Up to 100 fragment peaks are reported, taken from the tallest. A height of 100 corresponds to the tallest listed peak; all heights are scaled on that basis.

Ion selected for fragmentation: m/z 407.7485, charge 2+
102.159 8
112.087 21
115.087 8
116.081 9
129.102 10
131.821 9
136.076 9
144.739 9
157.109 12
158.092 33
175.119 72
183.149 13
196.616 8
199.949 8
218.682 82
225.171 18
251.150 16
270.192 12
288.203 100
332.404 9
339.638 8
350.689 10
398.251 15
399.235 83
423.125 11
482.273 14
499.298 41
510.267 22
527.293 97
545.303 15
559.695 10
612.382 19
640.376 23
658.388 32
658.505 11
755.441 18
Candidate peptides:
- RVAAELR, leaning
Neutral mass: 813.482 Da
Assigned peaks:
175.119: y1
288.203: y2
658.388: y6
398.251: b4
527.293: b5
640.376: b6
157.109: y1-H2O
158.092: y1-NH3
270.192: y2-H2O
510.267: b5-NH3
499.298: a5
612.382: a6
399.235: precursor-NH3++
112.087: imm R-NH3

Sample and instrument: Digestion enzyme: trypsin. MS instrument: Q Exactive | fragmentation: HCD.